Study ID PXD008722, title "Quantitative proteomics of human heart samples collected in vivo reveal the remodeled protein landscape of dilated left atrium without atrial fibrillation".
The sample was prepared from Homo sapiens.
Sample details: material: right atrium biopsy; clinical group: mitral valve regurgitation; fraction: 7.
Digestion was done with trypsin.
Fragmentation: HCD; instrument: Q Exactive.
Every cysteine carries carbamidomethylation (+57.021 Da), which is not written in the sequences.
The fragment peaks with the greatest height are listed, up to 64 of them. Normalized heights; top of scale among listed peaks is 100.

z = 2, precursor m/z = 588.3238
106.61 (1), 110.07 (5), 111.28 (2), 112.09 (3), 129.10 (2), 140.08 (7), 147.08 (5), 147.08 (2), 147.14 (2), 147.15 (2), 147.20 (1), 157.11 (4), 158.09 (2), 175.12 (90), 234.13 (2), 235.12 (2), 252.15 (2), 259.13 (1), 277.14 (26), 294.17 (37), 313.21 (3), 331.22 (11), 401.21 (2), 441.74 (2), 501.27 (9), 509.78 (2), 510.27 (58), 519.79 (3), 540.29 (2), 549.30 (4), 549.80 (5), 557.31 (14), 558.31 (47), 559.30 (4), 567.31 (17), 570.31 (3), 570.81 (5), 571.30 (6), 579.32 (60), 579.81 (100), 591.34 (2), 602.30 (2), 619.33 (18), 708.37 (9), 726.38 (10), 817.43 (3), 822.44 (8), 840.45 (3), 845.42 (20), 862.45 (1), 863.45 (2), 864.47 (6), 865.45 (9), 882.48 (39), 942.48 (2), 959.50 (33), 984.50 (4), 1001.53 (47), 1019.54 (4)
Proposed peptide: HRPVEPERR - 98%
PTMs: none | Chemical formula: C49H82N20O14 | Calculated monoisotopic mass: 1174.6319 Da | Matched intensity: 68% | Organism: Homo sapiens | Residues whose order the peaks leave open: P3-E5, P6-E7
Annotated peaks: imm. H = 110.07, imm. R-NH3 = 112.09, y1-H2O = 157.11, y1-NH3 = 158.09, y1 = 175.12, b2-NH3 = 277.14, b2 = 294.17, y2-H2O = 313.21, y2 = 331.22, y7++ = 441.74, b8++ = 501.27, y8++ = 519.79, y4-NH3 = 540.29, y4 = 557.31, prec-H2O++ = 579.32, prec-NH3++ = 579.81, a5 = 591.34, b5-NH3 = 602.30, b5 = 619.33, internal-PVEPER = 708.37, a7 = 817.43, b7 = 845.42, y7-H2O = 864.47, y7-NH3 = 865.45, y7 = 882.48, b8-NH3 = 984.50, b8 = 1001.53